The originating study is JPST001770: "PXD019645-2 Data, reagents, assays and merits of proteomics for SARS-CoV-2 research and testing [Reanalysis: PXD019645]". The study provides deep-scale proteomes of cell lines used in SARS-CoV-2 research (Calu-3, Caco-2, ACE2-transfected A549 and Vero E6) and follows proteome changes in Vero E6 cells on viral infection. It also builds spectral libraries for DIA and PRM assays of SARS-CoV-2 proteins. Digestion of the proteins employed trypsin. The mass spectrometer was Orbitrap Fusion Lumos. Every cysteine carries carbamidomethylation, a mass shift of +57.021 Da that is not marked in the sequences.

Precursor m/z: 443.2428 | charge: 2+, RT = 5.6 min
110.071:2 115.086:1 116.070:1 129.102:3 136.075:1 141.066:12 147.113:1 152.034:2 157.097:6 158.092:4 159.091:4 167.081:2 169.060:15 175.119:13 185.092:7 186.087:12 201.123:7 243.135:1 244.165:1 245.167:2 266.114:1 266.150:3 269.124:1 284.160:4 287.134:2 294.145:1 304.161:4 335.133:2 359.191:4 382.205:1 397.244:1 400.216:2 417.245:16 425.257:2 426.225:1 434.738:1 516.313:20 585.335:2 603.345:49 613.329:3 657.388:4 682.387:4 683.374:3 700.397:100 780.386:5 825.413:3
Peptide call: ANPSVLER
Probability: 99%
Chemical formula: C37H64N12O13; Precursor mass error: -0.6 ppm; Intensity explained: 80%; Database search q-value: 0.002; Stretches of unproven order: A1-N2
Fragment ions: y6 at 700.397, y5 at 603.345, y4 at 516.313, y3 at 417.245, b2-NH3 at 169.060, y1 at 175.119, b2 at 186.087, internal PS at 185.092, internal PS-CO at 157.097, y2 at 304.161, internal PSV at 284.160, y6-H2O at 682.387, a2 at 158.092, y6-NH3 at 683.374, internal PSV-H2O at 266.150, y5-H2O at 585.335, internal PS-H2O at 167.081, y3-NH3 at 400.216, y2-NH3 at 287.134, internal PSVL at 397.244, b3-NH3 at 266.114, internal LE at 243.135